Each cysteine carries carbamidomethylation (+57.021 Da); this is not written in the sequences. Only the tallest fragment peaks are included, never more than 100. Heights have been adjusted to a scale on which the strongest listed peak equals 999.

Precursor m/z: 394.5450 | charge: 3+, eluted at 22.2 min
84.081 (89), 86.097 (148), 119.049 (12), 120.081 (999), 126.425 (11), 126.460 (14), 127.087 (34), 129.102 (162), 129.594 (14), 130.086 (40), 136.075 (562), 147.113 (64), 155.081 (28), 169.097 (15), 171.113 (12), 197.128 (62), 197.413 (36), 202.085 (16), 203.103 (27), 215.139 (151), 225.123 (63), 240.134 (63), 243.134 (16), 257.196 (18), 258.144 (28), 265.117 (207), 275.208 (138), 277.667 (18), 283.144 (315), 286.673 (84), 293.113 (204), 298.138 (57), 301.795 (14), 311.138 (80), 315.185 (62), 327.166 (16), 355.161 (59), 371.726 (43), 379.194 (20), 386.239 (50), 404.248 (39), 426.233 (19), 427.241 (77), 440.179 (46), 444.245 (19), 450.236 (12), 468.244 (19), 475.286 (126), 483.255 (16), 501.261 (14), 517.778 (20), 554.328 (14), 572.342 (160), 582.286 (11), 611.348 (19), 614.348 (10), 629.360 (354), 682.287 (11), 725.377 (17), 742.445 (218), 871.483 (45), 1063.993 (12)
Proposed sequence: FYELGPAEKK, 99%
Modifications: none | Elemental formula: C56H84N12O16 | Monoisotopic mass: 1180.6128 Da | Mass error: +0.3 ppm | Explained intensity: 93% | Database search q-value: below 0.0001 | Measured neutral mass: 1180.613 Da
Identified fragments:
- y1 +K, 147.11
- y2 +K, 275.21
- y3 +E, 404.25
- y4 +A, 475.29
- y5 +P, 572.34
- y5++, 286.67
- y6 +G, 629.36
- y6++, 315.19
- y7 +L, 742.45
- y7++, 371.73
- y8 +E, 871.48
- y9++ +Y, 517.78
- b2 +FY, 311.14
- b3 +E, 440.18
- y1-H2O, 129.10
- y1-NH3, 130.09
- y2-H2O, 257.20
- y2-NH3++, 129.59
- y3-H2O, 386.24
- y5-H2O, 554.33
- y5-H2O++, 277.67
- y6-H2O, 611.35
- y8-H2O++, 427.24
- a2, 283.14
- internal GP-CO, 127.09
- internal GP, 155.08
- internal PA, 169.10
- internal LG, 171.11
- internal EL-CO, 215.14
- internal EL-H2O, 225.12
- internal EK-H2O, 240.13
- internal EL, 243.13
- internal EK, 258.14
- internal YE-CO, 265.12
- internal YE, 293.11
- internal PAE, 298.14
- internal GPAE, 355.16
- internal PAEK, 426.23
- immonium K-NH3, 84.08
- immonium L/I, 86.10
- immonium F, 120.08
- immonium Y, 136.08

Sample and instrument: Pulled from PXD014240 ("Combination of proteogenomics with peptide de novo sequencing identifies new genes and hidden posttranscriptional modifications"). Sample source (organism): Sordaria macrospora. Sample conditions: strain: R19027 (wild type); genotype: wild type; genome: PRJNA391581; material: mycelium; time: 7 days; medium: BMM liquid medium; method: trypsin digestion, pH 8. The peptides come from proteins digested with trypsin.